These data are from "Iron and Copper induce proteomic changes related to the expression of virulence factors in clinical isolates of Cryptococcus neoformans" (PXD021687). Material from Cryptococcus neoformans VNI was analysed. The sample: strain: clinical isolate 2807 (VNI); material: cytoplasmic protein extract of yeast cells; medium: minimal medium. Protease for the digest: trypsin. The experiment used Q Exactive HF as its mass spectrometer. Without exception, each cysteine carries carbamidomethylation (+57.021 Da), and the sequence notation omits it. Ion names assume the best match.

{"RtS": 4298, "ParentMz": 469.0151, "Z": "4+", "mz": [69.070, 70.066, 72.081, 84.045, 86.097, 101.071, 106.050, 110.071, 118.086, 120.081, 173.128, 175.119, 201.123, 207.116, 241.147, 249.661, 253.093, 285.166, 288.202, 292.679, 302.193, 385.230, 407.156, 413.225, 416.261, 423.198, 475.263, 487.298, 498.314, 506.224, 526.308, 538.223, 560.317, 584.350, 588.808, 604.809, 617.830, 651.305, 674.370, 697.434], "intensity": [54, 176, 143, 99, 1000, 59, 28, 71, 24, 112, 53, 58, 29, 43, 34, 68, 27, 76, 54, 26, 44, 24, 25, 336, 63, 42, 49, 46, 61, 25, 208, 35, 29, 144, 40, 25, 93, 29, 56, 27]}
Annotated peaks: 175.12 [y1 +R], 288.20 [y2 +I], 416.26 [y3 +Q], 487.30 [y4 +A], 584.35 [y5 +P], 292.68 [y5++], 697.43 [y6 +I], 475.26 [y8++ +HD], 560.32 [y10++ +GL], 617.83 [y11++ +D], 674.37 [y12++ +I], 285.17 [b2 +RQ], 413.23 [b3 +Q], 207.12 [b3++], 526.31 [b4 +I], 588.81 [b10++], 385.23 [a3], 498.31 [a4], 253.09 [int. HD], 423.20 [int. DGLH], 70.07 [P immonium], 84.05 [Q-NH3 immonium], 86.10 [L/I immonium], 101.07 [Q immonium], 110.07 [H immonium]
Best hit: RQQIIDGLHDIPAQIR - very high
Elemental formula: C81H137N27O24
Error: -0.9 ppm
Backbone bonds with an ion: 12 of 15
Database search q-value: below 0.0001
Organism: Cryptococcus neoformans